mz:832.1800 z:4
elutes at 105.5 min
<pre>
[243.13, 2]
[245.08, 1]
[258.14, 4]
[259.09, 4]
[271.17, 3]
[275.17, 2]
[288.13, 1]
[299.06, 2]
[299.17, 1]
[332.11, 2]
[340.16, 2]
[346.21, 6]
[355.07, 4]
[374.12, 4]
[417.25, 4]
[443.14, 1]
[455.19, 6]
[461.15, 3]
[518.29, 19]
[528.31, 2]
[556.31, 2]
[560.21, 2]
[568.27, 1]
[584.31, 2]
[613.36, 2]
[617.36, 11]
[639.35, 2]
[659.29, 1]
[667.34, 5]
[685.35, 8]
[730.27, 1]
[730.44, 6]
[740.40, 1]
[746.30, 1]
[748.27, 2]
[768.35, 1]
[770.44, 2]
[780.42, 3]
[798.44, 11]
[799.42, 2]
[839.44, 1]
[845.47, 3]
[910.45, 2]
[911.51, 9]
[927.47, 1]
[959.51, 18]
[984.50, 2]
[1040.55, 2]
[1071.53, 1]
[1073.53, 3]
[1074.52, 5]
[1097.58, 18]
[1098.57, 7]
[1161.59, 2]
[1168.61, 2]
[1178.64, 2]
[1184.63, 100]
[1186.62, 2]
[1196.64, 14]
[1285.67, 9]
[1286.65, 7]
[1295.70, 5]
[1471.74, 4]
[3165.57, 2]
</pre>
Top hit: AGGLSGIEIIEGVVVSDEEWTPQNDLVTAAQK (99%)
PTMs: none
Molecular formula: C145H233N37O52
Calculated mass: 3324.6725 Da
Protein: AMP-dependent synthetase/ligase domain-containing protein (SMACR_01764, A0A8S9A0U6)
Peak labels:
<pre>
[243.13, 2] [int(IE)]
[245.08, 1] [int(DE)]
[258.14, 4] [y2-NH3]
[259.09, 4] [int(EE)]
[271.17, 3] [a4]
[275.17, 2] [y2]
[288.13, 1] [int(WT)]
[299.06, 2] [none]
[299.17, 1] [b4]
[332.11, 2] [int(SDE)]
[340.16, 2] [int(PQN)]
[346.21, 6] [y3]
[355.07, 4] [none]
[374.12, 4] [int(DEE)]
[417.25, 4] [y4]
[443.14, 1] [none]
[455.19, 6] [int(PQND)]
[461.15, 3] [int(SDEE)]
[518.29, 19] [y5]
[528.31, 2] [none]
[556.31, 2] [b7]
[560.21, 2] [none]
[568.27, 1] [none]
[584.31, 2] [y11-NH3²⁺]
[613.36, 2] [none]
[617.36, 11] [y6]
[639.35, 2] [none]
[659.29, 1] [none]
[667.34, 5] [b8-H2O]
[685.35, 8] [b8]
[730.27, 1] [none]
[730.44, 6] [y7]
[740.40, 1] [none]
[746.30, 1] [none]
[748.27, 2] [none]
[768.35, 1] [none]
[770.44, 2] [a9]
[780.42, 3] [b9-H2O]
[798.44, 11] [b9]
[799.42, 2] [none]
[839.44, 1] [none]
[845.47, 3] [y8]
[910.45, 2] [none]
[911.51, 9] [b10]
[927.47, 1] [none]
[959.51, 18] [y9]
[984.50, 2] [none]
[1040.55, 2] [b11]
[1071.53, 1] [none]
[1073.53, 3] [none]
[1074.52, 5] [none]
[1097.58, 18] [b12]
[1098.57, 7] [none]
[1161.59, 2] [none]
[1168.61, 2] [none]
[1178.64, 2] [b13-H2O]
[1184.63, 100] [y11]
[1186.62, 2] [none]
[1196.64, 14] [b13]
[1285.67, 9] [y12]
[1286.65, 7] [none]
[1295.70, 5] [b14]
[1471.74, 4] [y13]
[3165.57, 2] [none]
</pre>

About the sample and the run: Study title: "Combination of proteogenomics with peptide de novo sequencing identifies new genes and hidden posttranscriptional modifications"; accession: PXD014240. organism=Sordaria macrospora. Conditions of this sample: strain: R19027 (wild type); genotype: wild type; genome: PRJNA391581; material: mycelium; time: 7 days; medium: BMM liquid medium; method: trypsin digestion, pH 8. Digestion protease: trypsin.